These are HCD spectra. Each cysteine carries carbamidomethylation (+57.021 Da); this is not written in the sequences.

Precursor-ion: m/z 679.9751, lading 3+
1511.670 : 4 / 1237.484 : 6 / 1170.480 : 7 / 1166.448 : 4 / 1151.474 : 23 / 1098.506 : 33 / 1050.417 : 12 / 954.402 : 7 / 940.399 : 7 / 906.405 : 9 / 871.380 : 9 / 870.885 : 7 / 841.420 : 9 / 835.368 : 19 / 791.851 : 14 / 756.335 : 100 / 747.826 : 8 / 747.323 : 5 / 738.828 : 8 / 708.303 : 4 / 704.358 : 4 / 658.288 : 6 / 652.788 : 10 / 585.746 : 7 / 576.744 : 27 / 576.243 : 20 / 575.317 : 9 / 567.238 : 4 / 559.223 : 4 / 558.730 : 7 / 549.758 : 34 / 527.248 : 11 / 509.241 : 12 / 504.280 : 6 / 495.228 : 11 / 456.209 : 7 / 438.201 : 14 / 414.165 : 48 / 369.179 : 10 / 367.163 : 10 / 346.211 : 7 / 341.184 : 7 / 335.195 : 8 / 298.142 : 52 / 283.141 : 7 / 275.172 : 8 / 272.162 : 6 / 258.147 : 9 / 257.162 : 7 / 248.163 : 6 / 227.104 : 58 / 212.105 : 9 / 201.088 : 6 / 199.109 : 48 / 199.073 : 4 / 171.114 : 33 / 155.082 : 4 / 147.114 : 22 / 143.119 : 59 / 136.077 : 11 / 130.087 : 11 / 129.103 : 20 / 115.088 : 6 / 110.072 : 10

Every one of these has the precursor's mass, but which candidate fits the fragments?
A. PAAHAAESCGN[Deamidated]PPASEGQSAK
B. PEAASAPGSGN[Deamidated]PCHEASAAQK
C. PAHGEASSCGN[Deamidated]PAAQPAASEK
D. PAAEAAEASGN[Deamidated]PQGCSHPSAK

Option B, PEAASAPGSGN[Deamidated]PCHEASAAQK. The counts of b and y ions that match are 1 for A, 21 for B, 3 for C and 3 for D.

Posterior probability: 99%
What each peak is:
H immonium: 110.072
y1-H2O: 129.103
y1-NH3: 130.087
y1: 147.114
int(PG): 155.082
a2: 199.109
int(EA): 201.088
b2: 227.104
y2-H2O: 257.162
y2-NH3: 258.147
y2: 275.172
b3: 298.142
a4: 341.184
y3: 346.211
b4: 369.179
int(PGSGN[Deamidated]): 414.165
b5-H2O: 438.201
b5: 456.209
y5: 504.280
b6-H2O: 509.241
b6: 527.248
y10++: 549.758
y6: 575.317
y7: 704.358
y15-H2O++: 747.323
y15-NH3++: 747.826
y15++: 756.335
y16++: 791.851
y17++: 835.368
y8: 841.420
y18++: 870.885
y18++ iso1: 871.380
y19++: 906.405
b11: 940.399
y10: 1098.506
y15: 1511.670